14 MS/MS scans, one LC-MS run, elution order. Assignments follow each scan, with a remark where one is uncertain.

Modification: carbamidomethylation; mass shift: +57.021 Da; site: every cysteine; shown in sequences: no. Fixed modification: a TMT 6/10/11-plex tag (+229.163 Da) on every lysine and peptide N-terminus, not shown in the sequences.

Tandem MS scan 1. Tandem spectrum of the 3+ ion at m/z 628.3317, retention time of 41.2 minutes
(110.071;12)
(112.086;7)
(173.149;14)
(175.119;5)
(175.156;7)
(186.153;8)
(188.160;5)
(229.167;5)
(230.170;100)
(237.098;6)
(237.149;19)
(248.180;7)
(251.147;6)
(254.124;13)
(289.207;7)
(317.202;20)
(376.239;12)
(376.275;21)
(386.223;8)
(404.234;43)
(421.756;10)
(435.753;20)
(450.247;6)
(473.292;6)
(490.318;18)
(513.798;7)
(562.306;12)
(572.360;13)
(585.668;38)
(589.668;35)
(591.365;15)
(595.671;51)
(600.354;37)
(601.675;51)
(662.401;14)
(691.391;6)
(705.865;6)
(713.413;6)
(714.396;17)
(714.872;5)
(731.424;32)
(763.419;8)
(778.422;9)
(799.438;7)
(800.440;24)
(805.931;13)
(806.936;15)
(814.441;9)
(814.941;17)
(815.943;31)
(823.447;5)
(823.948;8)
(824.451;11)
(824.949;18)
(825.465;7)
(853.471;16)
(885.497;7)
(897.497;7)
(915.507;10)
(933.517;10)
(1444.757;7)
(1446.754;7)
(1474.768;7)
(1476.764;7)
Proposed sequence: SSPVNRPSS(+79.97)ATNK [strong]; alternatively SSPVNRPS(+79.97)SATNK [very weak]
The peaks do not settle the modification site.
Peak annotations (best match): 112.086 = R-NH3 immonium, 230.170 = cleaved tag, 237.149 = y2-NH3++, 289.207 = a1+, 317.202 = b1+, 376.239 = a2+, 376.275 = y1+, 386.223 = b2-H2O+, 404.234 = b2+, 435.753 = b6++, 473.292 = a3+, 490.318 = y2+, 562.306 = b9-H3PO4++, 572.360 = a4+, 591.365 = y3+, 595.671 = parent-H3PO4+++, 600.354 = b4+, 662.401 = y4+, 691.391 = y11-H3PO4++, 714.396 = b5+, 731.424 = y5-H3PO4+, 853.471 = b6-NH3+, 915.507 = y7-H3PO4+

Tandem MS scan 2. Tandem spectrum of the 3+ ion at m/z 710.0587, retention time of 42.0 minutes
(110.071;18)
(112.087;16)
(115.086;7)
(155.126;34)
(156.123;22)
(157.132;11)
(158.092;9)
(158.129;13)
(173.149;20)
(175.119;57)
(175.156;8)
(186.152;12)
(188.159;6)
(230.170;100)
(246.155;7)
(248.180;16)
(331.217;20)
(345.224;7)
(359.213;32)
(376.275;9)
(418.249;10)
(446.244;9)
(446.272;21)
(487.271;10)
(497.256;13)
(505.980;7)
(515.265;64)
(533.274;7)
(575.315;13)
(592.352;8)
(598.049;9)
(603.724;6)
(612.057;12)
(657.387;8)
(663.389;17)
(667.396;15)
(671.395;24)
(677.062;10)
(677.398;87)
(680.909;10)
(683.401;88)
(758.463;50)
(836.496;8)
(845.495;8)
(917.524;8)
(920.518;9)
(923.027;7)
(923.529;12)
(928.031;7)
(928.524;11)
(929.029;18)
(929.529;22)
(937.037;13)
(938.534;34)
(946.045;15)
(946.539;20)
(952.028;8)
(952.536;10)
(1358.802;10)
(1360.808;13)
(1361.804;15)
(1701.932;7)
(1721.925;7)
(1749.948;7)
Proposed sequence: ESS(+79.97)PKKEETVAR [very strong]
Peak annotations: 112.087 = R-NH3 immonium, 158.092 = y1-NH3+, 175.119 = y1+, 230.170 = cleaved tag, 246.155 = y2+, 331.217 = a1+, 345.224 = y3+, 359.213 = b1+, 418.249 = a2+, 446.244 = b2+, 446.272 = y4+, 505.980 = y9+++, 515.265 = b3-H3PO4+, 575.315 = y5+, 677.398 = parent-H3PO4+++, 758.463 = y9++, 836.496 = y11-H3PO4++

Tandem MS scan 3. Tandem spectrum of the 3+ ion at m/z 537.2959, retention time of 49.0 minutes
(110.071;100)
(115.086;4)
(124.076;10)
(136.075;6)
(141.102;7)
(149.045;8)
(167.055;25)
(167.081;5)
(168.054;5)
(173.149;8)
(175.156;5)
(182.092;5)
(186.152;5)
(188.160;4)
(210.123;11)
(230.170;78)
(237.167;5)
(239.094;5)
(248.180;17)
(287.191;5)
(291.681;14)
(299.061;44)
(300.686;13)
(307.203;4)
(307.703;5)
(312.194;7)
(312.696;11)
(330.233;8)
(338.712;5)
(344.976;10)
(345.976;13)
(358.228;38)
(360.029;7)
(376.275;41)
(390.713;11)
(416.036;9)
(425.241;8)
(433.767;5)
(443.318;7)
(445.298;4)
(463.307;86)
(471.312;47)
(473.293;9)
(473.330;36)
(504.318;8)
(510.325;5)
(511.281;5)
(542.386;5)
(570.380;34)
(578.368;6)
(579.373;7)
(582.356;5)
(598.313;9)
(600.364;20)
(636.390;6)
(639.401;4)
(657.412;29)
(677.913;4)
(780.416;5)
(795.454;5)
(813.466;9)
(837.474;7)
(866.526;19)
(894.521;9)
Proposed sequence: QLVSSS(+79.97)VHSK [weak]; alternatively QLVSS(+79.97)SVHSK [weak]
The peaks do not settle the modification site.
Peak annotations (best match): 110.071 = H immonium, 230.170 = cleaved tag, 291.681 = y3-H2O++, 300.686 = y3++, 330.233 = a1+, 358.228 = b1+, 376.275 = y1+, 443.318 = a2+, 445.298 = y2-H2O+, 463.307 = y2+, 471.312 = b2+, 542.386 = a3+, 570.380 = b3+, 582.356 = y3-H2O+, 600.364 = y3+, 639.401 = b4-H2O+, 657.412 = b4+, 813.466 = b6-H3PO4+

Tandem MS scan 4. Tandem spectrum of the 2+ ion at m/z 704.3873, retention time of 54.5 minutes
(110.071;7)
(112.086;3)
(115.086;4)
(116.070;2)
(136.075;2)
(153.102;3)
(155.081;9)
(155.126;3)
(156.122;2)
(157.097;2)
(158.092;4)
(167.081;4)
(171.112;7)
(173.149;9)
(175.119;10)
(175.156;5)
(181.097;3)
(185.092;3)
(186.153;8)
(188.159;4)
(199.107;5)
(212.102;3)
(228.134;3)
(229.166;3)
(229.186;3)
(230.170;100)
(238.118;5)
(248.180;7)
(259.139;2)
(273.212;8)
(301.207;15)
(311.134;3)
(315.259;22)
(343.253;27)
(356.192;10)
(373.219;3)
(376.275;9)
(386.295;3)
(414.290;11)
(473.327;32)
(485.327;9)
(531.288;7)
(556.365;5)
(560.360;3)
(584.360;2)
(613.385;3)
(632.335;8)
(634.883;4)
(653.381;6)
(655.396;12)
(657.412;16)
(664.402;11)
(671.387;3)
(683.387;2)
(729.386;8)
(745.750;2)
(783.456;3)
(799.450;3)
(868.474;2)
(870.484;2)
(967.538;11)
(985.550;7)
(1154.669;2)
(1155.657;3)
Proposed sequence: LPSGS(+79.97)PSPK [very strong]
Peak annotations: 230.170 = cleaved tag, 315.259 = a1+, 343.253 = b1+, 376.275 = y1+, 473.327 = y2+, 556.365 = a4+, 560.360 = y3+, 584.360 = b4+, 653.381 = b5-H3PO4+, 655.396 = parent-H3PO4++, 657.412 = y4+, 783.456 = y6-H3PO4+, 870.484 = y7-H3PO4+, 967.538 = y8-H3PO4+

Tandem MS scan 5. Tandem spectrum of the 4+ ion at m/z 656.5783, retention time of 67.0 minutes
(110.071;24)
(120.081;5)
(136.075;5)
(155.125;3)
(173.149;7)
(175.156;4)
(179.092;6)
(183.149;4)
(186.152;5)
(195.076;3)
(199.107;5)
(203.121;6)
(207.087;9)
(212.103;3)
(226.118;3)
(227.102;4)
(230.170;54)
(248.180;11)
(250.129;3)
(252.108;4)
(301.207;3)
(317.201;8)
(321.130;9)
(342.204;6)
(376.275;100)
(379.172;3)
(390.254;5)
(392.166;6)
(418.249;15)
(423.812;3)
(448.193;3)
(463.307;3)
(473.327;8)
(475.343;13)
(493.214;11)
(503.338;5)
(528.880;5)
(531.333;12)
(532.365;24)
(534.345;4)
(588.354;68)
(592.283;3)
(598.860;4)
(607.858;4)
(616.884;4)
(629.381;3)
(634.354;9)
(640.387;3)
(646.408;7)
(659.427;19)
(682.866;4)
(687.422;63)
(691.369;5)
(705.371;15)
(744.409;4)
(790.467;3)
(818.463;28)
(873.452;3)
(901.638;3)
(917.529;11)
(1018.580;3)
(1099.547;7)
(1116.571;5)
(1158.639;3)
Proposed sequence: STIGVMVTAS(+79.97)HNPEEDNGVK [strong]; alternatively STIGVMVT(+79.97)ASHNPEEDNGVK [very weak]
The peaks do not settle the modification site.
Peak annotations (best match): 110.071 = H immonium, 199.107 = internal PE-CO, 212.103 = internal NP, 227.102 = internal PE, 230.170 = cleaved tag, 252.108 = internal HN, 317.201 = b1+, 376.275 = y1+, 390.254 = a2+, 418.249 = b2+, 475.343 = y2+, 503.338 = a3+, 531.333 = b3+, 532.365 = y3+, 588.354 = b4+, 629.381 = y4-NH3+, 646.408 = y4+, 659.427 = a5+, 687.422 = b5+, 705.371 = b12-H3PO4++, 744.409 = y5-NH3+, 790.467 = a6+, 818.463 = b6+, 873.452 = y6-NH3+, 917.529 = b7+, 1018.580 = b8+, 1099.547 = y8-NH3+, 1116.571 = y8+, 1158.639 = b10-H3PO4+

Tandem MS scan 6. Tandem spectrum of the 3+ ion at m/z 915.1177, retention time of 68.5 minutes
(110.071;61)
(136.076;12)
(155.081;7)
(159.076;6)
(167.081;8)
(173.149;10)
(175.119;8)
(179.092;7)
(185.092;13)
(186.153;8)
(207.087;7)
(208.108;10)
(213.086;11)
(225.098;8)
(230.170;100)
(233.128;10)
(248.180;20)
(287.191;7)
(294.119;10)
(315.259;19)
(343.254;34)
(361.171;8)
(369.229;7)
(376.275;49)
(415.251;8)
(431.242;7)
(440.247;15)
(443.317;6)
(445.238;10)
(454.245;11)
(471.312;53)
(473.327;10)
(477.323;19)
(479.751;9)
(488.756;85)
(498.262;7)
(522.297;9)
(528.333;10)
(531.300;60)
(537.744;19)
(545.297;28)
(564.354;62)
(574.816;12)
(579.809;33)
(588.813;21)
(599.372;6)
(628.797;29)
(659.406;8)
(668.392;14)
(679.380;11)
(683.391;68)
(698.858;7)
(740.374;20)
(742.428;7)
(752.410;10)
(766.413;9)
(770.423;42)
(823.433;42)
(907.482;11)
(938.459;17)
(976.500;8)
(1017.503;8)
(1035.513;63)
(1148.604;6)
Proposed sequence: IQPDSHS(+79.97)LSYGTLPDGSDSTK [strong]
Peak annotations: 110.071 = H immonium, 136.076 = Y immonium, 159.076 = internal GT, 185.092 = internal PD-CO, 207.087 = internal SH-H2O, 213.086 = internal PD, 225.098 = internal SH, 230.170 = cleaved tag, 315.259 = a1+, 343.254 = b1+, 376.275 = y1+, 443.317 = a2+, 445.238 = b6-H2O++, 454.245 = b6++, 471.312 = b2+, 477.323 = y2+, 488.756 = b7-H3PO4++, 537.744 = b7++, 545.297 = b8-H3PO4++, 564.354 = y3+, 588.813 = b9-H3PO4++, 628.797 = b9-H2O++, 679.380 = y4+, 683.391 = b4+, 698.858 = b11-H3PO4++, 742.428 = a5+, 752.410 = b5-H2O+, 766.413 = y5+, 770.423 = b5+, 823.433 = y6+, 907.482 = b6+, 938.459 = y7+, 976.500 = b7-H3PO4+, 1017.503 = y8-H2O+, 1035.513 = y8+, 1148.604 = y9+

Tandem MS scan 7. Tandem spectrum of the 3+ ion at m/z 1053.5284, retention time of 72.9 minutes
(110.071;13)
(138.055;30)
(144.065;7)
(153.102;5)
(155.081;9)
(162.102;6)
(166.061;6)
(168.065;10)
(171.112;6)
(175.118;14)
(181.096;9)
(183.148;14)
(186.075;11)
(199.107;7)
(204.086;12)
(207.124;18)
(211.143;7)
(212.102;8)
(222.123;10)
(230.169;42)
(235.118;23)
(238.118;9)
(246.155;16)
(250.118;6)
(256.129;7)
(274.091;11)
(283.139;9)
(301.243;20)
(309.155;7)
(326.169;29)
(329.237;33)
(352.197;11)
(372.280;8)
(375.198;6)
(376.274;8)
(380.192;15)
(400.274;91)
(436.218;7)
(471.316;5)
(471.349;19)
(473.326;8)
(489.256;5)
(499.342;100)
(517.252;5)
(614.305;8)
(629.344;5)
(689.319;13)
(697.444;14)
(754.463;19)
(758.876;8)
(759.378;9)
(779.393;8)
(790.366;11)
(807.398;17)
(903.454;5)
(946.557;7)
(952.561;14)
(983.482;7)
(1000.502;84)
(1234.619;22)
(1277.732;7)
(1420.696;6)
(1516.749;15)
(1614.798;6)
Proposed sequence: VAVPTGPTPLDST(+79.97)PPGGAPHPLTGQEEAR [moderate]; alternatively VAVPTGPTPLDS(+79.97)TPPGGAPHPLTGQEEAR [very weak]
The peaks do not settle the modification site.
Peak annotations (best match): 110.071 = H immonium, 155.081 = internal GP, 171.112 = internal AV, 175.118 = y1+, 181.096 = internal PT-H2O, 183.148 = internal PL-CO, 199.107 = internal PT, 207.124 = internal PH-CO, 211.143 = internal PL, 212.102 = internal PGG, 230.169 = cleaved tag, 235.118 = internal PH, 238.118 = internal PTG-H2O, 246.155 = y2+, 256.129 = internal PTG, 283.139 = internal PGGA, 301.243 = a1+, 309.155 = internal PPGG, 326.169 = internal PLD, 329.237 = b1+, 372.280 = a2+, 375.198 = y3+, 380.192 = internal PPGGA, 400.274 = b2+, 471.349 = a3+, 499.342 = b3+, 517.252 = internal PGGAPH, 689.319 = y6+, 697.444 = b5+, 754.463 = b6+, 758.876 = y15++, 759.378 = y15++ M+1, 790.366 = y7+, 807.398 = y16++, 903.454 = y8+, 952.561 = b8+, 983.482 = y9-NH3+, 1000.502 = y9+, 1234.619 = y11+, 1277.732 = b11+, 1516.749 = y15+

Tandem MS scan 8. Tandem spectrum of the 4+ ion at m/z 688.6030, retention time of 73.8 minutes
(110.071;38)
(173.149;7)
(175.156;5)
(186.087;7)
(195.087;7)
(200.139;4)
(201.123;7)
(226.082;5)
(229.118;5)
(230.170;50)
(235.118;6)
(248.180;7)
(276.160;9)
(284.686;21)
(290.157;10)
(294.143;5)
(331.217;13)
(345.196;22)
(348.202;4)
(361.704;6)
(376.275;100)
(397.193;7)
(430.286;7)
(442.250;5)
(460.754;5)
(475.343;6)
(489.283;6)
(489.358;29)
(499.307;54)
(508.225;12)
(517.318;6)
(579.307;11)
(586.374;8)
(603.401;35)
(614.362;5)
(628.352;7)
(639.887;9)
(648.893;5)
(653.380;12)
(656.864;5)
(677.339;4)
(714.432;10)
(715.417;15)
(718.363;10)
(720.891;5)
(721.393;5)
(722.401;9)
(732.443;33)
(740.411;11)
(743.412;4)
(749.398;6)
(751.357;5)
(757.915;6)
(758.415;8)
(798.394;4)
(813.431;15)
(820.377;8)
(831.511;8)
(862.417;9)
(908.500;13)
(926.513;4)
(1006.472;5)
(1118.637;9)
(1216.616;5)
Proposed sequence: TVS(+79.97)PGSVS(+79.97)PIHGQGQVVENLK [strong]
Peak annotations: 110.071 = H immonium, 186.087 = internal GQ, 195.087 = internal HG, 201.123 = internal VE-CO, 229.118 = internal VE, 230.170 = cleaved tag, 331.217 = b1+, 348.202 = internal PIH, 376.275 = y1+, 430.286 = b2+, 489.358 = y2+, 499.307 = b3-H3PO4+, 586.374 = y3-NH3+, 603.401 = y3+, 653.380 = b5-H3PO4+, 677.339 = b11-H3PO4++, 714.432 = y4-H2O+, 715.417 = y4-NH3+, 732.443 = y4+, 740.411 = b6-H3PO4+, 751.357 = b5+, 798.394 = b14-H3PO4++, 820.377 = b6-H2O+, 831.511 = y5+, 862.417 = b15-H3PO4++, 1006.472 = b8-H3PO4+, 1216.616 = b10-H3PO4+

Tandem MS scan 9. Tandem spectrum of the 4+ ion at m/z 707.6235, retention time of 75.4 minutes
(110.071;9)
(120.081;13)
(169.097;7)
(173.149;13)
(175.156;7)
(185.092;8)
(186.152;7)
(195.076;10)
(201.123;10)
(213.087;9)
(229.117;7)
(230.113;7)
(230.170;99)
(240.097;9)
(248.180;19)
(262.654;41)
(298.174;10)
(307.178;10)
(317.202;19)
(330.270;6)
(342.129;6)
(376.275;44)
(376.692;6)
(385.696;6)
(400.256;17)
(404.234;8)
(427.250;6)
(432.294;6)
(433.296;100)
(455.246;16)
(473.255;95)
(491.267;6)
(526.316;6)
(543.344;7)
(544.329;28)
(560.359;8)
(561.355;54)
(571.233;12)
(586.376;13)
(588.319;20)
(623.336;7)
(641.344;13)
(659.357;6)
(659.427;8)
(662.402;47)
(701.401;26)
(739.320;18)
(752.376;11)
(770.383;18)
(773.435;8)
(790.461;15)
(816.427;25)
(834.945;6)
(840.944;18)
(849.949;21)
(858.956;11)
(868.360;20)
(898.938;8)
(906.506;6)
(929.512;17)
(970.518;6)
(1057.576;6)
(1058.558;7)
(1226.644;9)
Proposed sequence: SSS(+79.97)PAELDLKDDLQQTQGK [strong]
Peak annotations: 169.097 = internal PA, 201.123 = internal LD-CO, 229.117 = internal LD, 230.113 = internal QT, 230.170 = cleaved tag, 317.202 = b1+, 376.275 = y1+, 404.234 = b2+, 433.296 = y2+, 473.255 = b3-H3PO4+, 543.344 = y3-H2O+, 544.329 = y3-NH3+, 561.355 = y3+, 571.233 = b3+, 586.376 = internal DLK, 588.319 = internal KDD, 641.344 = b5-H3PO4+, 662.402 = y4+, 701.401 = internal DLKD, 739.320 = b5+, 770.383 = b6-H3PO4+, 773.435 = y5-NH3+, 790.461 = y5+, 849.949 = b12-H3PO4++, 868.360 = b6+, 898.938 = b12++, 970.518 = b14-H3PO4++

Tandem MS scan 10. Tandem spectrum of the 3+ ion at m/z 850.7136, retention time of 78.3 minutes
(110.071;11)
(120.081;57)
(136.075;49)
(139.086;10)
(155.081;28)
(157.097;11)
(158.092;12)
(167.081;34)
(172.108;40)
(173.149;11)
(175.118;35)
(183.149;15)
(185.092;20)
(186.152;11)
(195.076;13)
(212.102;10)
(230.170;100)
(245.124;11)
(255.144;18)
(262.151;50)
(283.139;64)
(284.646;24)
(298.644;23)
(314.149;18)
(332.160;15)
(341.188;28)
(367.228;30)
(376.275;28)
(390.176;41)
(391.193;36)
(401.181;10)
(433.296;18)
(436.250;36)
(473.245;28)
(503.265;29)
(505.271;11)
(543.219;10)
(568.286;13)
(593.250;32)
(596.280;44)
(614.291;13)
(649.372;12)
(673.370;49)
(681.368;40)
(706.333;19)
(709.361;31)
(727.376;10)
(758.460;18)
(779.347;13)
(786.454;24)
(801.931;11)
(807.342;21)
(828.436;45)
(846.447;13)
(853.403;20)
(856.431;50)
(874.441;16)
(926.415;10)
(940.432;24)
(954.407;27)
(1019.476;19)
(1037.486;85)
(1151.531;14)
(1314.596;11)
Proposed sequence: HS(+79.97)CIFPGQYNPSFISDESR [very strong]
Peak annotations: 110.071 = H immonium, 120.081 = F immonium, 136.075 = Y immonium, 155.081 = internal PG, 157.097 = internal PS-CO, 158.092 = y1-NH3+, 167.081 = internal PS-H2O, 175.118 = y1+, 185.092 = internal PS, 212.102 = internal NP, 230.170 = cleaved tag, 245.124 = y2-NH3+, 262.151 = y2+, 283.139 = internal PGQ, 298.644 = b3-H3PO4++, 314.149 = internal PSF-H2O, 332.160 = internal PSF, 367.228 = b1+, 391.193 = y3+, 436.250 = b2-H3PO4+, 593.250 = y5+, 596.280 = b3-H3PO4+, 706.333 = y6+, 709.361 = b4-H3PO4+, 779.347 = a4+, 807.342 = b4+, 853.403 = y7+, 856.431 = b5-H3PO4+, 926.415 = a5+, 940.432 = y8+, 954.407 = b5+, 1019.476 = y9-H2O+, 1037.486 = y9+, 1151.531 = y10+, 1314.596 = y11+

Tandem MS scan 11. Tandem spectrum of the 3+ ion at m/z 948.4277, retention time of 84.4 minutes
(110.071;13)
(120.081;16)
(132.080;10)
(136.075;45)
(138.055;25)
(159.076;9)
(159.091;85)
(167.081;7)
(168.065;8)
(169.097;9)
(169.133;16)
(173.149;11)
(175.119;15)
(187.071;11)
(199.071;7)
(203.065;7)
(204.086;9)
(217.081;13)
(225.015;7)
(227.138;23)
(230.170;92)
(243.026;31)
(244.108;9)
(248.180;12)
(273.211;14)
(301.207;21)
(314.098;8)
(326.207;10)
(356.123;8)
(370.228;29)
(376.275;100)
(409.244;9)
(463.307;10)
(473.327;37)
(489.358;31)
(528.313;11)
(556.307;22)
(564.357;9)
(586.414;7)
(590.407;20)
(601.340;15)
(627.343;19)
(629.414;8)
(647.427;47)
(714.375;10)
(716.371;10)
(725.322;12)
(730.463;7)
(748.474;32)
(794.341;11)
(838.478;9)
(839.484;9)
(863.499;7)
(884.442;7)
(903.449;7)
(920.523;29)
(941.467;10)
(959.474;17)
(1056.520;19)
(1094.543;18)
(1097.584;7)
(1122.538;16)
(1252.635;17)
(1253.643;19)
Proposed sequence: AS(+79.97)WASSTGYWGEDSEGDTGTIK [very strong]
Peak annotations: 136.075 = Y immonium, 159.076 = internal AS, 159.091 = W immonium, 187.071 = internal GE, 199.071 = internal SE-H2O, 203.065 = internal DS, 217.081 = internal SE, 230.170 = cleaved tag, 244.108 = internal WG, 273.211 = a1+, 301.207 = b1+, 370.228 = b2-H3PO4+, 376.275 = y1+, 489.358 = y2+, 556.307 = b3-H3PO4+, 590.407 = y3+, 627.343 = b4-H3PO4+, 629.414 = y4-H2O+, 647.427 = y4+, 714.375 = b5-H3PO4+, 725.322 = b4+, 730.463 = y5-H2O+, 748.474 = y5+, 794.341 = b5-H2O+, 863.499 = y6+, 920.523 = y7+, 959.474 = b8-H3PO4+, 1122.538 = b9-H3PO4+

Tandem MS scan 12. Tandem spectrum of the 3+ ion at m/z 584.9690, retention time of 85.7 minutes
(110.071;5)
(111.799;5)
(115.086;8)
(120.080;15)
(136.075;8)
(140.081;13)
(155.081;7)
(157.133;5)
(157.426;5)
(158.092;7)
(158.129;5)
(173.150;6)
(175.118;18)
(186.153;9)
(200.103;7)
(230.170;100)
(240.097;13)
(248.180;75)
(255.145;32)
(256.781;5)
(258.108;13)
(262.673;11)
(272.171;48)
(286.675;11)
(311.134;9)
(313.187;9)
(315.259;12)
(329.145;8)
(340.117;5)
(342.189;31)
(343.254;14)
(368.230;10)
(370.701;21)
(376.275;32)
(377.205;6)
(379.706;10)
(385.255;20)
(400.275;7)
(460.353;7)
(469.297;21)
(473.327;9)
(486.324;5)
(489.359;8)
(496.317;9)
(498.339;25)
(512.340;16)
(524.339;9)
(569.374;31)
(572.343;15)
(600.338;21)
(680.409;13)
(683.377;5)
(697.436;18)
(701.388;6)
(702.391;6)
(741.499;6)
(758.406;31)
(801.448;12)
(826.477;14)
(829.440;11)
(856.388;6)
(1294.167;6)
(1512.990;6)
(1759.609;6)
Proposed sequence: IGS(+79.97)MTGAEQALLPR [strong]; alternatively IGSMT(+79.97)GAEQALLPR [very weak]
The peaks do not settle the modification site.
Peak annotations (best match): 158.092 = y1-NH3+, 175.118 = y1+, 230.170 = cleaved tag, 240.097 = internal GAE-H2O, 255.145 = y2-NH3+, 258.108 = internal GAE, 272.171 = y2+, 311.134 = internal AEQ-H2O, 313.187 = internal QAL, 315.259 = a1+, 329.145 = internal AEQ, 343.254 = b1+, 368.230 = y3-NH3+, 385.255 = y3+, 400.275 = b2+, 469.297 = b3-H3PO4+, 498.339 = y4+, 569.374 = y5+, 600.338 = b4-H3PO4+, 680.409 = y6-NH3+, 697.436 = y6+, 701.388 = b5-H3PO4+, 758.406 = b6-H3PO4+, 826.477 = y7+, 829.440 = b7-H3PO4+, 856.388 = b6+

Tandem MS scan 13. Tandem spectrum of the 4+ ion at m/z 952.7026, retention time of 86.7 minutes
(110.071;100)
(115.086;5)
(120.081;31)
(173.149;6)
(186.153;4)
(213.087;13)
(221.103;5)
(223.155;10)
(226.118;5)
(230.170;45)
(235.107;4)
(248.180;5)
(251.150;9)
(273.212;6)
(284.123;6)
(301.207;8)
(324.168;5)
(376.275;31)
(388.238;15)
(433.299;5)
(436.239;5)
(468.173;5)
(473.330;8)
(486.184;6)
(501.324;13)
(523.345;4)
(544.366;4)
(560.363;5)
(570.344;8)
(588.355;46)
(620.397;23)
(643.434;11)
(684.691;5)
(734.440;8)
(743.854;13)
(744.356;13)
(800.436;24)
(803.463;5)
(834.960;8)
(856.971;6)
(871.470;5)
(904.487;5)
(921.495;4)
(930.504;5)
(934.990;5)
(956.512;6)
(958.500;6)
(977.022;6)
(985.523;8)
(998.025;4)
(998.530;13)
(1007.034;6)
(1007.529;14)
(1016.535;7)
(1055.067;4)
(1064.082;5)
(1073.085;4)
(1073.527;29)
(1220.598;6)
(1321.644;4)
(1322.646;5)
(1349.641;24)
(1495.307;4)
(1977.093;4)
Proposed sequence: ASLSPDASDFEHITAETPSRPLS(+79.97)STS(+79.97)NPFK [very weak]; alternatively ASLSPDASDFEHITAET(+79.97)PSRPLSSTS(+79.97)NPFK [very weak]; alternatively ASLSPDASDFEHITAETPSRPLSS(+79.97)TS(+79.97)NPFK [very weak]; alternatively ASLSPDASDFEHITAETPS(+79.97)RPLSSTS(+79.97)NPFK [very weak]
The peaks do not settle the modification site.
Peak annotations (best match): 110.071 = H immonium, 120.081 = F immonium, 213.087 = internal PD, 223.155 = internal HI-CO, 230.170 = cleaved tag, 251.150 = internal HI, 273.212 = a1+, 284.123 = internal PDA, 301.207 = b1+, 376.275 = y1+, 388.238 = b2+, 473.330 = a3+, 486.184 = internal PDASD, 501.324 = b3+, 523.345 = y2+, 560.363 = a4+, 570.344 = b4-H2O+, 588.355 = b4+, 620.397 = y3+, 734.440 = y4+, 743.854 = b12++, 744.356 = b12++ M+1, 800.436 = b6+, 803.463 = y5-H3PO4+, 871.470 = b7+, 930.504 = a8+, 958.500 = b8+, 1073.527 = b9+, 1220.598 = b10+, 1321.644 = a11+, 1322.646 = a11+ M+1, 1349.641 = b11+

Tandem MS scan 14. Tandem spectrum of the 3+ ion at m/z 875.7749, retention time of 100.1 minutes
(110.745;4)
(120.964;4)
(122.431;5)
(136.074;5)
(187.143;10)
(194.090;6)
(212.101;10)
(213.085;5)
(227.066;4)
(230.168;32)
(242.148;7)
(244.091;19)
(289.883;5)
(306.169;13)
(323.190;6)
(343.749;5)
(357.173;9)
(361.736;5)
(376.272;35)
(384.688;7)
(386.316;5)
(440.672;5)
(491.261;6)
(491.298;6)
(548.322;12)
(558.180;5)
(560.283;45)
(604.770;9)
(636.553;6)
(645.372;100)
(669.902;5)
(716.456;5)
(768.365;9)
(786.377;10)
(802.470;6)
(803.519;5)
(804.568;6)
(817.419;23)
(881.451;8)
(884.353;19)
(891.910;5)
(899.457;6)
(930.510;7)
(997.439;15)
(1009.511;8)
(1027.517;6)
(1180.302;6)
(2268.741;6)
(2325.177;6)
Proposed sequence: SSSS(+79.97)PELQTLQDILGDPGDK [strong]
Peak annotations: 213.085 = internal DP, 230.168 = cleaved tag, 242.148 = internal LQ, 244.091 = internal QD, 323.190 = y4++, 357.173 = internal LQD, 376.272 = y1+, 491.261 = b3+, 491.298 = y2+, 548.322 = y3+, 560.283 = b4-H3PO4+, 645.372 = y4+, 786.377 = b6-H3PO4+, 817.419 = y6+, 884.353 = b6+, 899.457 = b7-H3PO4+, 930.510 = y7+, 997.439 = b7+, 1027.517 = b8-H3PO4+

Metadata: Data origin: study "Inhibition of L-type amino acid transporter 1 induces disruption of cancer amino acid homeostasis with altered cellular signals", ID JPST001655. Material from Homo sapiens was analysed. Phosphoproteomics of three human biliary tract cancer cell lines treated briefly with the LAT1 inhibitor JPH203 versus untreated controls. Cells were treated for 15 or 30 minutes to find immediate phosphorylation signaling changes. Recorded for this sample: material: biliary tract cancer cells; strain: KKU-100; time: 15 min; extract: Fe(III)-IMAC phosphopeptide enrichment. The peptides come from proteins digested with trypsin. The experiment used Q Exactive as its mass spectrometer.